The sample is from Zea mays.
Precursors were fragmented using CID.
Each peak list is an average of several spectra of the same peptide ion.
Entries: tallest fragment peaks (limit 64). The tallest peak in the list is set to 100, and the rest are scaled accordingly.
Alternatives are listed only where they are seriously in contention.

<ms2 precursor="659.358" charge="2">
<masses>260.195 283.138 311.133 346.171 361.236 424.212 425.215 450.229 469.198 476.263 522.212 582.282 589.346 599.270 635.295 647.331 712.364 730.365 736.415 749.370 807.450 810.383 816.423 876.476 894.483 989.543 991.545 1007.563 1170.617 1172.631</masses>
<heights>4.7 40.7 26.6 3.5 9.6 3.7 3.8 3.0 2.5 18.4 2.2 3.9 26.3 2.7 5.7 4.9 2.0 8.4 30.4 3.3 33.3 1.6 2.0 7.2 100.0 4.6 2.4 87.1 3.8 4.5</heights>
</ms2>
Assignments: 260.195 = y2+ +LK; 361.236 = y3+ +T; 476.263 = y4+ +D; 589.346 = y5+ +I; 736.415 = y6+ +F; 807.450 = y7+ +A; 894.483 = y8+ +S; 1007.563 = y9+ +L; 1170.617 = y10+ +Y; 311.133 = b2+ +FY; 424.212 = b3+ +L; 582.282 = b5+ +SA; 876.476 = y8-H2O+; 989.543 = y9-H2O+; 283.138 = a2+
Assignment: FYLSAFIDTLK
ID confidence: 0.99
Elemental formula: C65H96N12O17
Theoretical neutral mass: 1316.7016 Da
Bond coverage: 9 of 10